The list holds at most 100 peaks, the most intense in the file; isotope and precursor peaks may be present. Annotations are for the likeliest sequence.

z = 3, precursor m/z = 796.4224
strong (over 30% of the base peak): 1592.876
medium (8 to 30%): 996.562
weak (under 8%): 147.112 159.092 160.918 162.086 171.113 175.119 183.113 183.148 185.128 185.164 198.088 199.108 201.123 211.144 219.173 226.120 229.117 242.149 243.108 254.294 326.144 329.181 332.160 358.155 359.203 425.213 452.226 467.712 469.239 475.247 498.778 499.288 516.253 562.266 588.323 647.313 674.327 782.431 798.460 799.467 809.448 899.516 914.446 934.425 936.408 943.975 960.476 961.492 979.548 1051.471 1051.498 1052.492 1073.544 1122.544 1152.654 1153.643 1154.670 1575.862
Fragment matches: 175.119: y1 +R | 588.323: y4 +INW | 798.460: y6 +PI | 899.516: y7 +T | 996.562: y8 +P | 1152.654: y10 +GV | 243.108: b2 +[Carbamidomethyl]-GQ | 326.144: b3-18 | 425.213: b4-18 | 242.149: int. AIG | 329.181: int. QTV | 159.092: imm W | 799.467: y6 isotope
Candidate: [Carbamidomethyl]-GQTVTFTC[Carbamidomethyl]VAIGVPTPIINWR, probability 35%
Precursor neutral mass: 2386.245 Da

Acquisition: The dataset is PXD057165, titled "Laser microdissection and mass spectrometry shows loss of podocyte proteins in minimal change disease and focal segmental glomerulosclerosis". Source organism: Homo sapiens. Experimental condition: material: kidney glomeruli (laser-microdissected, FFPE biopsy); clinical group: membranous nephropathy. Digestion: trypsin. Acquired on Q Exactive.